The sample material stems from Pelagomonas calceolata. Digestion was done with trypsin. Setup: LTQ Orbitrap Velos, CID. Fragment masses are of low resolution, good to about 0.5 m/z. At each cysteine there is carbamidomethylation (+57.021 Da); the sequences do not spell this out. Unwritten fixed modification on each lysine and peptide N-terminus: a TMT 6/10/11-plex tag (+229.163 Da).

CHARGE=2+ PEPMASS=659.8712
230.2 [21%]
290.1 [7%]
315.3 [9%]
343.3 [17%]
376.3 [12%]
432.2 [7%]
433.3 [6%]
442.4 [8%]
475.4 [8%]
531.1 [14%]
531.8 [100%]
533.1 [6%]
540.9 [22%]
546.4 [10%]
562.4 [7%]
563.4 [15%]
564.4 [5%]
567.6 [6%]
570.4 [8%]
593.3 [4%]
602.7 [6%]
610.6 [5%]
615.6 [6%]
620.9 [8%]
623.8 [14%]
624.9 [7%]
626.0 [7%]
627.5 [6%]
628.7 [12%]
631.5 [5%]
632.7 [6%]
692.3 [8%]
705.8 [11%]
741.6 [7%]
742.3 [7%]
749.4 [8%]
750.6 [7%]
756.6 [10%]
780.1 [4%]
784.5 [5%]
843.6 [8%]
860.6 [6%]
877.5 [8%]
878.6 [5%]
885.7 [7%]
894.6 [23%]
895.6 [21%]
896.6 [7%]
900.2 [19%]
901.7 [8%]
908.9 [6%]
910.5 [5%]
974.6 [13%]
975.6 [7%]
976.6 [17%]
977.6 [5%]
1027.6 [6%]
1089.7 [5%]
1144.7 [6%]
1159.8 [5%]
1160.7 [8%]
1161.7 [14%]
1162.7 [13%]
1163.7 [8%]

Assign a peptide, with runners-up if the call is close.
LVQGESMLGR
ID confidence: 0.99

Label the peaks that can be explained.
[(315.3, "a1"), (343.3, "b1"), (442.4, "b2"), (563.4, "y5"), (564.4, "y5 isotope"), (570.4, "b3"), (627.5, "b4"), (692.3, "y6"), (749.4, "y7"), (756.6, "b5"), (843.6, "b6"), (877.5, "y8"), (878.6, "y8 isotope"), (974.6, "b7"), (975.6, "b7 isotope"), (976.6, "y9"), (977.6, "y9 isotope"), (1144.7, "b9")]

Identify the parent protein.
Cyclic nucleotide-binding domain-containing protein (PECAL_2P14210, A0A8J2SKX1), residues 805 to 814.

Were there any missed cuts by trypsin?
None were missed.

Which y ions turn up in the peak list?
y5, y6, y7, y8 and y9.